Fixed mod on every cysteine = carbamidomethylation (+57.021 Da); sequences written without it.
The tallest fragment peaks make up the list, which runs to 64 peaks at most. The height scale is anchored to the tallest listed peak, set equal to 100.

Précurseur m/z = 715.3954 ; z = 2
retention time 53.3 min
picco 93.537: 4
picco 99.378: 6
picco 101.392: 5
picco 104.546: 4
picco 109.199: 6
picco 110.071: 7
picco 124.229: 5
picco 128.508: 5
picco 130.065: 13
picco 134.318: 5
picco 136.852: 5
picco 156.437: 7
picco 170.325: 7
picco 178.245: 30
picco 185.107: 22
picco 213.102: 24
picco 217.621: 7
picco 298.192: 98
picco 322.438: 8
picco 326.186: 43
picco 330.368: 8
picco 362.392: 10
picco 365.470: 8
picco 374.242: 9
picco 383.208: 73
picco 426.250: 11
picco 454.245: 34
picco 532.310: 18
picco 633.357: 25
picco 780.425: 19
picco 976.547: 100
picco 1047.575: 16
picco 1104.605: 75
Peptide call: (+26)-LWGAPVFTGTNLK
Estimated confidence: fairly confident
Mods: an acetaldehyde adduct on the N-terminus
Precursor mass error: -0.2 ppm
Matched intensity: 73%
Bonds covered: 7 of 12
Peak identities:
picco 93.537: 4 (?)
picco 99.378: 6 (?)
picco 101.392: 5 (?)
picco 104.546: 4 (?)
picco 109.199: 6 (?)
picco 110.071: 7 (?)
picco 124.229: 5 (?)
picco 128.508: 5 (?)
picco 130.065: 13 (?)
picco 134.318: 5 (?)
picco 136.852: 5 (?)
picco 156.437: 7 (?)
picco 170.325: 7 (?)
picco 178.245: 30 (?)
picco 185.107: 22 (?)
picco 213.102: 24 (?)
picco 217.621: 7 (?)
picco 298.192: 98 (a2)
picco 322.438: 8 (?)
picco 326.186: 43 (b2)
picco 330.368: 8 (?)
picco 362.392: 10 (?)
picco 365.470: 8 (?)
picco 374.242: 9 (y3)
picco 383.208: 73 (b3)
picco 426.250: 11 (a4)
picco 454.245: 34 (b4)
picco 532.310: 18 (y5)
picco 633.357: 25 (y6)
picco 780.425: 19 (y7)
picco 976.547: 100 (y9)
picco 1047.575: 16 (y10)
picco 1104.605: 75 (y11)

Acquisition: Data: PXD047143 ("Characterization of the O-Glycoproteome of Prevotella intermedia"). Organism(s): Prevotella intermedia ATCC 25611 = DSM 20706. Recorded for this sample: strain: ATCC 25611. Digestion protease: trypsin. The spectra were recorded on Orbitrap Fusion Lumos.